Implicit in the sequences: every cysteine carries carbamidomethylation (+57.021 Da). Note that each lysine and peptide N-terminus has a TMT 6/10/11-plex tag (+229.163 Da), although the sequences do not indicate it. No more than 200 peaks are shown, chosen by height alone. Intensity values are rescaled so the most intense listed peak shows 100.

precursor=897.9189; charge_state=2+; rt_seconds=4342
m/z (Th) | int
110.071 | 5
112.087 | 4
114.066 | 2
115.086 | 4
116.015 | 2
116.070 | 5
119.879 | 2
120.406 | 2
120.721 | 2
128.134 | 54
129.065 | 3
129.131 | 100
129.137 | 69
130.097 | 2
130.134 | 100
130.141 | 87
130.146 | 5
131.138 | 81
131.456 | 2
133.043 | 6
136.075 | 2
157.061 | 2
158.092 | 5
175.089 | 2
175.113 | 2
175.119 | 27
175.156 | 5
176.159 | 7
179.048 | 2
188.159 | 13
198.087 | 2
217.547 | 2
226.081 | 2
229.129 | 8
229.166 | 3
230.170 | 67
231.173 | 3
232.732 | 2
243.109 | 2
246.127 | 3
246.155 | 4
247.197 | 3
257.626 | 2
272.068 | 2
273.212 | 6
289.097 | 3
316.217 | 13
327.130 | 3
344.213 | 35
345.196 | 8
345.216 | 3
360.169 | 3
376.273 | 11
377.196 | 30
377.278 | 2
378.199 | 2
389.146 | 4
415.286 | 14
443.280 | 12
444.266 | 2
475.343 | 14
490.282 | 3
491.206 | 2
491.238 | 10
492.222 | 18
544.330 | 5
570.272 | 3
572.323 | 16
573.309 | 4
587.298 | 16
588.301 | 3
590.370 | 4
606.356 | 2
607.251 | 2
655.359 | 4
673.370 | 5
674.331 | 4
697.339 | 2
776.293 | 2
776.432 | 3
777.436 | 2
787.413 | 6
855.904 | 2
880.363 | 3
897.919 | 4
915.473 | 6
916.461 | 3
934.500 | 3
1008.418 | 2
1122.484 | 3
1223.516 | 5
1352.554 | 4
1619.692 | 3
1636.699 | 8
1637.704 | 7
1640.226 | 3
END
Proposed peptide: NVETNQCLDN(+0.98)MAR (confidence 99%)
Mods: deamidation on N10
Formula: C68[13C]4H120N21[15N]O27S2
Calculated mass: 1793.8239 Da
Error: -0.4 ppm
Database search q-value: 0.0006
Taxon: Homo sapiens
Order not fixed by the main ion series: C7-L8
Identified fragments: 112.09 Imm-R-NH3, 128.13 reporter, 129.13 reporter, 129.14 reporter, 130.13 reporter, 130.14 reporter, 130.15 reporter, 131.14 reporter, 133.04 Imm-C(cam), 158.09 y1-NH3, 175.12 y1, 229.13 y2-NH3, 230.17 whole tag, 231.17 whole tag iso1, 243.11 NQ internal, 246.16 y2, 289.10 QC internal, 316.22 a1, 344.21 b1, 345.22 b1 iso1, 360.17 y3-NH3, 377.20 y3, 378.20 y3 iso1, 389.15 CLD internal, 415.29 a2, 443.28 b2, 492.22 y4, 544.33 a3, 572.32 b3, 607.25 y5, 655.36 b4-H2O, 673.37 b4, 787.41 b5, 880.36 y7, 897.92 p²⁺, 915.47 b6, 1008.42 y8, 1223.52 y10, 1352.55 y11

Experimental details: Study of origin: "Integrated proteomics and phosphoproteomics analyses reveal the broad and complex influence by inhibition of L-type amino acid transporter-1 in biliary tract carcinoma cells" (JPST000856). Species sampled: Homo sapiens. Conditions of this sample: strain: KKU-100; material: biliary tract cancer cells; extract: whole proteome. The digest was prepared with trypsin. Instrument: Q Exactive.